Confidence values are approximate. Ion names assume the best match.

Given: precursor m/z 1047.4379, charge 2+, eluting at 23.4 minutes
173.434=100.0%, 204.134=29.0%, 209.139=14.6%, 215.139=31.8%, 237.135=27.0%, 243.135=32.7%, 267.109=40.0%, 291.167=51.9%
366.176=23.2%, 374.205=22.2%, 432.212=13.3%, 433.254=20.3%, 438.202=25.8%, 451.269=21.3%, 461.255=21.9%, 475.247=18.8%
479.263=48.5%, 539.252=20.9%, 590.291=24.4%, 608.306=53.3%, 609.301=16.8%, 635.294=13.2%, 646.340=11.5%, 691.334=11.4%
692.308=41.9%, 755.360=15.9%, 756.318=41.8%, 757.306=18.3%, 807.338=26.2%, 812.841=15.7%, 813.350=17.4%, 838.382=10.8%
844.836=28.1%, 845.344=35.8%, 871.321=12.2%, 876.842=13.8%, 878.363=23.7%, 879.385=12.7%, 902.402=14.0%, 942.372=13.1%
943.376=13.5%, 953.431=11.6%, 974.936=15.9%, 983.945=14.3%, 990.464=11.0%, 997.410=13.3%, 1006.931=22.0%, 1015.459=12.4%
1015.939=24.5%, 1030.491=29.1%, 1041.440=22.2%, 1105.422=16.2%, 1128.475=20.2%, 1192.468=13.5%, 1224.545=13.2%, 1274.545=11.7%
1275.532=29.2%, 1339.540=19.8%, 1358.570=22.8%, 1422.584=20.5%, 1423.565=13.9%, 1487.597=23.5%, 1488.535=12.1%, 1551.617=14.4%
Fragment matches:
204.134  y2 +GK
291.167  y3 +S
438.202  y4 +M(ox)
539.252  y5 +T
871.321  y8 +DGC(cam)
942.372  y9 +A
1105.422  y10 +Y
1192.468  y11 +S
1339.540  y12 +F
876.842  y15(2+) +HEM(ox)
243.135  b2 +EI
479.263  b4 +VH
608.306  b5 +E
902.402  b7 +M(ox)F
374.205  y4-CH4SO
692.308  y7-CH4SO
807.338  y8-CH4SO
1041.440  y10-CH4SO
1275.532  y12-CH4SO
1551.617  y14-CH4SO
844.836  y15-CH4SO(2+)
461.255  b4-H2O
590.291  b5-H2O
215.139  a2
451.269  a4
366.176  internal-VHE
845.344  y15-CH4SO(2+) M+1
943.376  y9 M+1
Top candidate: EIVHEM(ox)FSYADGC(cam)TM(ox)SGK
Confidence: 0.99
PTMs: oxidation on M6, carbamidomethylation on C13 and oxidation on M15; Chemical formula: C87H132N22O32S3; Matched intensity: 50%; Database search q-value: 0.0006; Order taken from the database: E1-I2, D11-C13, G17-K18

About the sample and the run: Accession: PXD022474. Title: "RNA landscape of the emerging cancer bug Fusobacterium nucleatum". organism=Fusobacterium nucleatum subsp. nucleatum ATCC 23726. The sample: strain: ATCC 23726. Enzymatic digestion was performed using trypsin. MS2 spectra: HCD, acquired on Orbitrap Fusion.